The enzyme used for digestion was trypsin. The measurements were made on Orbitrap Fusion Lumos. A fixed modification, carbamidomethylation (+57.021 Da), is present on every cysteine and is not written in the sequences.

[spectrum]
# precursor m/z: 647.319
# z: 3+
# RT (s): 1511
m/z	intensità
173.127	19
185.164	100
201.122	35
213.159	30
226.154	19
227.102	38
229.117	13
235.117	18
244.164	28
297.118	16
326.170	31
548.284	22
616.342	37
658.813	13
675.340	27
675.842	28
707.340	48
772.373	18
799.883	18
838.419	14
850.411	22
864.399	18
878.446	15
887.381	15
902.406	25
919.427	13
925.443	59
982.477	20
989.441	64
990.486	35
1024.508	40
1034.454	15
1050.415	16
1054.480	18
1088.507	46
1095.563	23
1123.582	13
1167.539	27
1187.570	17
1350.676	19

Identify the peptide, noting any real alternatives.
IVEANPEVVSHNM(ox)ETVR, probability 99%

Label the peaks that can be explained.
185.164 is a2; 989.441 is y8; 925.443 is y8-CH4SO; 707.340 is y12(2+); 1088.507 is y9; 1024.508 is y9-CH4SO; 326.170 is int. PEV; 213.159 is b2; 675.842 is y12-CH4SO(2+) isotope; 675.340 is y12-CH4SO(2+); 902.406 is y7; 799.883 is y14(2+); 864.399 is y15(2+); 1187.570 is y10; 1123.582 is y10-CH4SO; 658.813 is y11(2+)

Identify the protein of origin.
Lipoyl synthase (lipA, A5FNF9), residues 156 to 172.